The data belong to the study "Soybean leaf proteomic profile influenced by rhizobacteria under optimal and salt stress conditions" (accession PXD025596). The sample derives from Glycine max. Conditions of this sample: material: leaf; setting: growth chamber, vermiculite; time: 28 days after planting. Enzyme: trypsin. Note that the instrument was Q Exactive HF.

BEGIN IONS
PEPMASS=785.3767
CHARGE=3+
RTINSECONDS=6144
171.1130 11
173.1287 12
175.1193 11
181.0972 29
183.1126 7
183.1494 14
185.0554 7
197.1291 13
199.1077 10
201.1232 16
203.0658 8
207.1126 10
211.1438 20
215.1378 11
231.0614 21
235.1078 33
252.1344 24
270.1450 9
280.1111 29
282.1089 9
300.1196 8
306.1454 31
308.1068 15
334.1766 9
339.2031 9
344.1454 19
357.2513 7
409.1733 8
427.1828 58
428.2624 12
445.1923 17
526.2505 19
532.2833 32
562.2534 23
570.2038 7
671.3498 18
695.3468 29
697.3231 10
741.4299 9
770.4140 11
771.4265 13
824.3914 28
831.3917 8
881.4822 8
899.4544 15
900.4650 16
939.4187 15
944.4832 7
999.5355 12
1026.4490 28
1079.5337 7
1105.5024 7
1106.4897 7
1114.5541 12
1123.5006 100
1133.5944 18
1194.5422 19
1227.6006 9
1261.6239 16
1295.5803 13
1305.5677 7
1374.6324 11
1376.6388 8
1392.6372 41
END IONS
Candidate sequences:
1) DDLTVYAALPTAPSDEYGNVSR, probability 0.99
Calculated monoisotopic mass: 2353.1074 Da
Matched intensity: 72%
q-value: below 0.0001
Precursor neutral mass: 2353.108 Da
Residues the ladder does not order: V5-L9, G18-S21
Peak labels:
| m/z | ion |
|---|---|
| 175.1193 | y1 |
| 532.2833 | y5 |
| 695.3468 | y6 |
| 824.3914 | y7 |
| 939.4187 | y8 |
| 1026.4490 | y9 |
| 1123.5006 | y10 |
| 562.2534 | y10++ |
| 1194.5422 | y11 |
| 1295.5803 | y12 |
| 1392.6372 | y13 |
| 231.0614 | b2 |
| 344.1454 | b3 |
| 445.1923 | b4 |
| 1374.6324 | y13-H2O |
| 427.1828 | b4-H2O |
| 526.2505 | b5-H2O |
| 831.3917 | b8-H2O |
| 203.0658 | a2 |
| 171.1130 | int PT-CO |
| 173.1287 | int TV-CO |
| 181.0972 | int PT-H2O |
| 183.1126 | int TV-H2O |
| 183.1494 | int LP-CO |
| 197.1291 | int LT-H2O |
| 199.1077 | int PT |
| 201.1232 | int TV |
| 207.1126 | int YA-CO |
| 211.1438 | int LP |
| 215.1378 | int LT |
| 235.1078 | int YA |
| 252.1344 | int PTA-H2O |
| 270.1450 | int PTA |
| 282.1089 | int PSD-H2O |
| 300.1196 | int PSD |
| 306.1454 | int YAA |
| 334.1766 | int VYA |